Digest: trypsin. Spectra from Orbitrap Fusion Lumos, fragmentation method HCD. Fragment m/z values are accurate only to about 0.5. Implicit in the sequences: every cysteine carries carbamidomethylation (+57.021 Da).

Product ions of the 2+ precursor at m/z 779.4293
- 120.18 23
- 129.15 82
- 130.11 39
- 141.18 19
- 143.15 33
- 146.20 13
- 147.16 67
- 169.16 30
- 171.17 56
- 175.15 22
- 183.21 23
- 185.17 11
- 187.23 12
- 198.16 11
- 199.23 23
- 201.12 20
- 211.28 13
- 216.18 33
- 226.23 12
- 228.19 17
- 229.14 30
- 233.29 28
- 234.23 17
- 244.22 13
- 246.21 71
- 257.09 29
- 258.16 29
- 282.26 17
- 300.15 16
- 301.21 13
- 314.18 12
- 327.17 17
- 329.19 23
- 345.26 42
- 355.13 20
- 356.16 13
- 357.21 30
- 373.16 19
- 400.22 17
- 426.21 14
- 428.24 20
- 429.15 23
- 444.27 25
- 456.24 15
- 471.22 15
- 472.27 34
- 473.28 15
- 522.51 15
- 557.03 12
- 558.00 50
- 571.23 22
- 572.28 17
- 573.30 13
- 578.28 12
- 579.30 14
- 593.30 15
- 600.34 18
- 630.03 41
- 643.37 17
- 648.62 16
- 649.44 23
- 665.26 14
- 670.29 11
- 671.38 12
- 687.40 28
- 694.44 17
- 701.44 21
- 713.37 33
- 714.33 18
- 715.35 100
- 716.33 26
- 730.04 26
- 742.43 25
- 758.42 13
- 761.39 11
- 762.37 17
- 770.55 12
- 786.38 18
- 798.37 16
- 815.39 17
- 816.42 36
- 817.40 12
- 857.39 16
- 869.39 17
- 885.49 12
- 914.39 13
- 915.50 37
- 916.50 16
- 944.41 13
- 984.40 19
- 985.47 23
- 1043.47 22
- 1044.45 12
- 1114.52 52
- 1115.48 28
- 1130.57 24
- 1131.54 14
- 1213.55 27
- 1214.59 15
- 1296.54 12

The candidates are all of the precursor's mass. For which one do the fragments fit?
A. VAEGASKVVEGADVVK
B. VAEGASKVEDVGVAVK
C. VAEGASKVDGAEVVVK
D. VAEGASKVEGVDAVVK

The answer is VAEGASKVDGAEVVVK, option C. The matched b and y ions number 18 for A, 19 for B, 27 for C and 20 for D.

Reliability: 0.99
Assignments: {"y1-H2O": 129.15, "a2": 143.15, "y1": 147.16, "b2": 171.17, "y2-H2O": 228.19, "y2-NH3": 229.14, "y2": 246.21, "b3": 300.15, "a4": 329.19, "y3": 345.26, "b4": 357.21, "a5": 400.22, "b5": 428.24, "y4": 444.27, "y10^2": 522.51, "b12^2": 558.00, "y13^2": 630.03, "b7": 643.37, "y14^2": 694.44, "y7": 701.44, "y15^2": 730.04, "b8": 742.43, "parent-H2O^2": 770.55, "y8": 816.42, "y8 M+1": 817.40, "b9": 857.39, "b10": 914.39, "y9": 915.50, "y9 M+1": 916.50, "b11": 985.47, "b12": 1114.52, "b12 M+1": 1115.48, "y11": 1130.57, "y11 M+1": 1131.54, "b13": 1213.55, "b13 M+1": 1214.59}